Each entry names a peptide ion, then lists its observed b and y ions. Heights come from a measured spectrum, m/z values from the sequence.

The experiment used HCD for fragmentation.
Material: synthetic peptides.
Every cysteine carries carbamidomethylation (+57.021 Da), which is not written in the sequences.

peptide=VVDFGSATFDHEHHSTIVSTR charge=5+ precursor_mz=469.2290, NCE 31
175.119 81 (y1)
199.144 28 (b2)
231.637 4 (y4 2+)
276.167 11 (y2)
314.171 27 (b3)
363.199 98 (y3)
389.535 21 (y10 3+)
435.222 23 (y11 3+)
450.749 9 (y8 2+)
461.239 48 (b4)
462.267 100 (y4)
473.564 2 (y12 3+)
518.261 18 (b5)
519.278 22 (y9 2+)
522.587 9 (y13 3+)
556.269 16 (y14 3+)
575.351 23 (y5)
579.948 17 (y15 3+)
583.799 19 (y10 2+)
605.293 2 (b6)
627.966 6 (y17 3+)
652.329 15 (y11 2+)
676.399 12 (y6)
709.842 12 (y12 2+)
748.354 3 (y20 3+)
763.431 18 (y7)
783.376 22 (y13 2+)
833.866 3 (b15 2+)
833.900 7 (y14 2+)
869.419 12 (y15 2+)
990.466 1 (b18 2+)
1166.591 2 (y10)

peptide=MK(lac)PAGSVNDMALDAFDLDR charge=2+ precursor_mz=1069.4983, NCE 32
175.119 14 (y1)
290.146 4 (y2)
332.164 74 (b2)
403.230 18 (y3)
429.217 2 (b3)
500.254 5 (b4)
518.257 13 (y4)
518.259 13 (y9 2+)
557.275 6 (b5)
641.293 14 (y11 2+)
644.307 1 (b6)
665.325 11 (y5)
736.362 23 (y6)
851.389 22 (y7)
855.394 3 (y16 2+)
857.419 1 (b8)
903.920 100 (y17 2+)
964.473 18 (y8)
972.445 1 (b9)
1003.978 8 (y18 2+)
1035.510 13 (y9)
1166.551 14 (y10)
1281.578 7 (y11)
1395.621 26 (y12)
1402.634 1 (b13)
1473.671 1 (b14)
1494.689 11 (y13)
1581.721 9 (y14)
1638.743 9 (y15)
1709.780 6 (y16)
1806.833 39 (y17)

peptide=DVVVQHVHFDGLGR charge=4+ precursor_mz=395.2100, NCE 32
116.574 1 (y2 2+)
173.116 2 (y3 2+)
175.119 15 (y1)
201.627 2 (y4 2+)
215.103 60 (b2)
232.140 42 (y2)
314.171 4 (b3)
332.674 6 (y6 2+)
345.224 8 (y3)
346.514 5 (y9 3+)
389.200 6 (y10 3+)
401.204 31 (y7 2+)
402.246 92 (y4)
422.223 49 (y11 3+)
449.567 3 (b12 3+)
450.738 25 (y8 2+)
455.246 63 (y12 3+)
488.269 2 (y13 3+)
517.273 56 (y5)
519.267 100 (y9 2+)
541.298 1 (b5)
583.297 48 (y10 2+)
588.793 2 (b10 2+)
617.304 2 (b11 2+)
632.831 69 (y11 2+)
664.341 57 (y6)
682.365 2 (y12 2+)
777.425 1 (b7)
801.400 81 (y7)
900.469 29 (y8)
1037.528 8 (y9)
1165.586 1 (y10)